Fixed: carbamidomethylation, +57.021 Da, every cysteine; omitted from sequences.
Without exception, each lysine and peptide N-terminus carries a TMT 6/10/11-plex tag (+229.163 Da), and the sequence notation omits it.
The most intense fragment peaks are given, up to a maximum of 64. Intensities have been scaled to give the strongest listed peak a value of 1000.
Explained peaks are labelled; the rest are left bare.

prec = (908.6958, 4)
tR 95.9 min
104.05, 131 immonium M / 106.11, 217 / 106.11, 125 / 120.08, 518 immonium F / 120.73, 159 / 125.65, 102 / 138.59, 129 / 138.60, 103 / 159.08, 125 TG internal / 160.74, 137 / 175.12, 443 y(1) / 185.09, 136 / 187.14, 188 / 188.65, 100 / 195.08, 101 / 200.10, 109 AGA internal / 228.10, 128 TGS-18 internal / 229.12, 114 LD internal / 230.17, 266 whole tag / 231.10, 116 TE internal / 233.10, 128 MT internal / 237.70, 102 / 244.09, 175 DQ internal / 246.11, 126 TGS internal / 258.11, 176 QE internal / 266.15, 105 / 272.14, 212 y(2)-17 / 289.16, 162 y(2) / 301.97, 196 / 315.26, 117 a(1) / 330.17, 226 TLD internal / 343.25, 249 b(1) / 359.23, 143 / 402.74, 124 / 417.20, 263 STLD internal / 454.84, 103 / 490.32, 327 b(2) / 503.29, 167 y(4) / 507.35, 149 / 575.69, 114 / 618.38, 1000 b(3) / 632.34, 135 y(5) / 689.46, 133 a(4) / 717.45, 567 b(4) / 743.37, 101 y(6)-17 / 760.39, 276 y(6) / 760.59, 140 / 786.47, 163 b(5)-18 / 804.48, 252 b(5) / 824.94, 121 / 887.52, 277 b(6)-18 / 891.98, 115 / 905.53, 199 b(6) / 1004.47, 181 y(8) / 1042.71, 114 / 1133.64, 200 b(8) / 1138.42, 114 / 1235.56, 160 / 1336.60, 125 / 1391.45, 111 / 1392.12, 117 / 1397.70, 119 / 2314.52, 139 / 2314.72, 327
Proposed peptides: {"LFQVSTLDAAMTGSLAGAEGFTTEEDQETLNR": "90%"}
Formula: C152[13C]4H248N39[15N]O57S | Precursor error: -0.6 ppm | Matched intensity: 65% | Source protein: DNA replication licensing factor Mcm5 (Mcm5, Q9VGW6) | Position in protein: 642-673 | Species: Drosophila melanogaster | Measured neutral mass: 3630.754 Da | Stretches of unproven order: L7-D8, A9-E24, E25-D26, T29-L30

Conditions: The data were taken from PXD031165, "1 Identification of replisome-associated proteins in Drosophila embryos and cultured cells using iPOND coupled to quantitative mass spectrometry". Sample source (organism): Drosophila melanogaster. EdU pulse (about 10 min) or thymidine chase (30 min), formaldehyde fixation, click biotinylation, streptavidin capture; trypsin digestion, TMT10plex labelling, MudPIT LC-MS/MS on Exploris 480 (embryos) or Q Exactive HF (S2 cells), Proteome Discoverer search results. Experimental condition: material: whole embryos; time: 3-5 h after egg laying (post-MZT); extract: iPOND streptavidin pull-down of EdU-labelled nascent chromatin; multiplexed conditions: EdU pulse and thymidine chase replicates. Protease for the digest: trypsin. For these spectra the fragmentation method was HCD.